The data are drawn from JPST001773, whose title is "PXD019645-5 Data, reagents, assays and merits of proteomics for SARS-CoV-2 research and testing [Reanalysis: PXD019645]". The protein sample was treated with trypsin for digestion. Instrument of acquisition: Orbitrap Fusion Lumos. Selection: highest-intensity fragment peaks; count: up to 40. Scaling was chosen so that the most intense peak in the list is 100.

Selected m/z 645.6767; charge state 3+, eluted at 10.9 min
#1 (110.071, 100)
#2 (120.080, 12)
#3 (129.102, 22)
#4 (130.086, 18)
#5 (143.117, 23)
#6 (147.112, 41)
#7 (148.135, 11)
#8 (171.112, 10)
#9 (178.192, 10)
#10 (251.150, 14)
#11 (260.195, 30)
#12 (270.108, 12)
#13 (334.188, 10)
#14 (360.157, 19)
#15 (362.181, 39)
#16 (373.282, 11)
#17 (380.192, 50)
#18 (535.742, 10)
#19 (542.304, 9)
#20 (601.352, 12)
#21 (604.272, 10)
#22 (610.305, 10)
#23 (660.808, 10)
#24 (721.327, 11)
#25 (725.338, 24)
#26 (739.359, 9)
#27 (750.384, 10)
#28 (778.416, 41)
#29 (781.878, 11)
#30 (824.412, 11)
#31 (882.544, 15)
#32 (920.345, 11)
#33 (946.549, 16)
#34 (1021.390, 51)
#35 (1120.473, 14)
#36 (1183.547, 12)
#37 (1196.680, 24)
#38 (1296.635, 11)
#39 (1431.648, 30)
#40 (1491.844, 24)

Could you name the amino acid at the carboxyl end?
K, that is, lysine.

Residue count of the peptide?
A total of 16 residues.

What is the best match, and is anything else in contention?
1. ELHPFDLHAM(ox)QNIILK | 99%

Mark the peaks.
H immonium 110.071, b(3) 380.192, y(1) 147.112, y(13)^2 778.416, b(3)-18 362.181, y(2) 260.195, b(12)-18 1431.648, y(10) 1196.680, b(12)^2 725.338, y(1)-18 129.102, int PFD 360.157, y(1)-17 130.086, y(8) 946.549, y(8)-64 882.544, int LH 251.150, F immonium 120.080, y(3) 373.282, b(13)^2 781.878, b(6)-18 721.327, b(10)^2 604.272, y(9)^2 542.304

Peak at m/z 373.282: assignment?
The ion y(3) gives the peak at m/z 373.282; it corresponds to the last 3 residues (ILK), charge 1+.

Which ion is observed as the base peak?
The ion observed at m/z 110.071 is H immonium. It represents the immonium ion of histidine.